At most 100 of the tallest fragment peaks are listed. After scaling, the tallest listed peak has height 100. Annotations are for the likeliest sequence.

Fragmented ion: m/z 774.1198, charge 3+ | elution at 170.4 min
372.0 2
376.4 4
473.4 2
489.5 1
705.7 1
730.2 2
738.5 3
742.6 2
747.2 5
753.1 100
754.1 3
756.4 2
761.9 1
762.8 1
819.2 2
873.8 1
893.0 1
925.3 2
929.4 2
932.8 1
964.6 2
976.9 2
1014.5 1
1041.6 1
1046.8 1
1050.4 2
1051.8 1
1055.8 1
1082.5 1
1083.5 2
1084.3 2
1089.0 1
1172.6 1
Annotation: y1 at 376.4, y4 at 742.6
Ranked matches:
- [TMT6plex]-YAGLQGLM[Oxidation]SVLAEIRPK[TMT6plex], good
Modified residues: a TMT 6/10/11-plex tag on the N-terminus, oxidation on M8 and a TMT 6/10/11-plex tag on K17 | Molecular formula: C99[13C]8H180N24[15N]2O28S | Share of listed intensity explained: 4% | Backbone bonds with an ion: 2 of 16 | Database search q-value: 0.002 | Precursor neutral mass: 2319.338 Da | Order taken from the database: Y1-E13, I14-P16

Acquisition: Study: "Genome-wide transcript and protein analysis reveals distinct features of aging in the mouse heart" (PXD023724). Sampled organism(s): Mus musculus. Recorded for this sample: strain: Diversity Outbred; material: heart; mixed in run: 10 mice of ages 6, 12 and 18 months, both sexes. Digestion of the proteins employed trypsin. Peptides were fragmented with CID and the spectra were recorded on Orbitrap Fusion. Fragments were measured at unit resolution, so match them within 0.5 m/z.